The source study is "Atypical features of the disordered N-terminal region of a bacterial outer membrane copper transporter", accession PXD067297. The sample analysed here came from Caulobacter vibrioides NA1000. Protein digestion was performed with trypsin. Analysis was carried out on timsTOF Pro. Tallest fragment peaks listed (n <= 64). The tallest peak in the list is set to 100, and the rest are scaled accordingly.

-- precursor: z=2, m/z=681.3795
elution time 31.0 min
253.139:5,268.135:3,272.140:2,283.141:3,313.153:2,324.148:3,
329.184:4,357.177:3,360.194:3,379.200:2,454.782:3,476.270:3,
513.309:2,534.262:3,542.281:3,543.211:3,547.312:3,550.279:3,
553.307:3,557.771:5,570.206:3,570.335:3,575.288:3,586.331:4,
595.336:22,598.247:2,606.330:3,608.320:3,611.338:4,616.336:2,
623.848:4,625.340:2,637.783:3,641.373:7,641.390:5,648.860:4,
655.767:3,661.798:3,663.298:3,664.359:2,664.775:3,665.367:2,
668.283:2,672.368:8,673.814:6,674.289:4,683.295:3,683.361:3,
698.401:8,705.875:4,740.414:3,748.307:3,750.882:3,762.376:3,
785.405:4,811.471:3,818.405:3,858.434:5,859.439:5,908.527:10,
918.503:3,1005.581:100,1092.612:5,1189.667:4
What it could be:
#1 ATPSPPIGPALGQR: 0.98
Modified residues: none; Elemental formula: C60H100N18O18; Theoretical neutral mass: 1360.7463 Da; Matched intensity: 52%; Bond coverage: 8 of 13; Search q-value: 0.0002; Organism: Caulobacter vibrioides
Peak annotations: 357.177 -> b(4), 360.194 -> y(3), 586.331 -> y(12)-H2O^2+, 595.336 -> y(12)^2+, 641.373 -> y(6), 664.359 -> b(7), 672.368 -> prec-H2O^2+, 698.401 -> y(7), 811.471 -> y(8), 908.527 -> y(9), 1005.581 -> y(10), 1092.612 -> y(11), 1189.667 -> y(12)